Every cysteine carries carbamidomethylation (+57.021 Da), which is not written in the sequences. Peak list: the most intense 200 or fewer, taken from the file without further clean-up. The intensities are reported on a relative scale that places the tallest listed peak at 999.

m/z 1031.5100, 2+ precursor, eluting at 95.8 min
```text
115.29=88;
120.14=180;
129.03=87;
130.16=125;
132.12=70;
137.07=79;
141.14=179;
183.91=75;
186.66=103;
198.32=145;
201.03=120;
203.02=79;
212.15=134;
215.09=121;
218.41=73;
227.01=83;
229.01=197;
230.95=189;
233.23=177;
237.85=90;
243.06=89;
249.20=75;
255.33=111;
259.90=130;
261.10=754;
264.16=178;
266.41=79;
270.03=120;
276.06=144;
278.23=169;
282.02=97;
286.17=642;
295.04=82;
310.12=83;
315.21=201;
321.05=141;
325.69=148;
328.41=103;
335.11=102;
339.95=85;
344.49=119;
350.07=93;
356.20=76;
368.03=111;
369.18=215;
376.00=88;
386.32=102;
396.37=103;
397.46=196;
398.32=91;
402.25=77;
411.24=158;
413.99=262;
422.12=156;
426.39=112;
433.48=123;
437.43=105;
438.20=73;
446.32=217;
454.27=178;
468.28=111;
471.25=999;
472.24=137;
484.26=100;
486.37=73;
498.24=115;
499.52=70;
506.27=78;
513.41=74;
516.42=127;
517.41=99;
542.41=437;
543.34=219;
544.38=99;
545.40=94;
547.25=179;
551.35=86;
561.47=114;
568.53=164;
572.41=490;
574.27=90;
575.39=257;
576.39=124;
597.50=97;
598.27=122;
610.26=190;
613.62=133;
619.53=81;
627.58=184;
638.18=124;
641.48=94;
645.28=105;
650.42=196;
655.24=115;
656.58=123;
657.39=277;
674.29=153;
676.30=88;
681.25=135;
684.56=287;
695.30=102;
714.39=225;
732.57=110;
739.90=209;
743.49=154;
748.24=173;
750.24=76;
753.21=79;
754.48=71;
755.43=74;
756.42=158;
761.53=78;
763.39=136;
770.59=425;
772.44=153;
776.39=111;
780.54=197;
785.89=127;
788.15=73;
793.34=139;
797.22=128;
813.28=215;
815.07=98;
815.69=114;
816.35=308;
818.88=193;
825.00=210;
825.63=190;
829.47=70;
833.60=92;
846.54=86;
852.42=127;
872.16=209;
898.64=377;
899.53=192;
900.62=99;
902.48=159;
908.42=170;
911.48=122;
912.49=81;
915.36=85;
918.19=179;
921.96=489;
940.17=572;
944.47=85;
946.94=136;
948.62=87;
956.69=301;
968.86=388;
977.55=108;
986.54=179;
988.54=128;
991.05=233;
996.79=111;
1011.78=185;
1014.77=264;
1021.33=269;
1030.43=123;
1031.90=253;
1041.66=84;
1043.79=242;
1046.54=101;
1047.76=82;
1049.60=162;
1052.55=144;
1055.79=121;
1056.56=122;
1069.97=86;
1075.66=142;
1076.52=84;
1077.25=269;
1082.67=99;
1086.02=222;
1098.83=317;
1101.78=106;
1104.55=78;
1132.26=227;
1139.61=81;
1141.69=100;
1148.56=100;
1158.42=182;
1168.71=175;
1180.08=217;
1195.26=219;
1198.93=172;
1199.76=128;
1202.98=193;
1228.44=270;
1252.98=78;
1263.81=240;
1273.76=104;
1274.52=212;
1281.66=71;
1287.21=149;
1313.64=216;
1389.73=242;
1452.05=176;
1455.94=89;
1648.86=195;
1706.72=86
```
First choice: DIGAGPYDDFLQIDAPINK
Probability: 0.99
Not ruled out: none
Mods: none; Mass error: -0.0 ppm; Intensity explained: 18%; Residues the ladder does not order: D1-I2, A4-G5, P6-Y7, D9-F10, P16-I17, N18-K19
Peak annotations:
ion	m/z
y2	261.10
y4	471.25
y5	542.41
y6	657.39
y7	770.59
y8	898.64
y9	1011.78
y9^2	506.27
y11	1273.76
y14	1648.86
b2	229.01
b3	286.17
b7	674.29
y3-H2O	356.20
b12-H2O	1274.52
a2	201.03
a5	386.32
a8	761.53
imm. F	120.14
y4+i	472.24
y8+i	899.53

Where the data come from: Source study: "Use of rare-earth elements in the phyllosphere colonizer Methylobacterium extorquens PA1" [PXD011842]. The sample comes from Methylorubrum extorquens PA1. The sample: strain: PA1; material: bacterial cells. Protein digestion was performed with trypsin. Acquisition: HCD on Orbitrap Fusion. The fragment scans are low resolution (about ±0.5 m/z).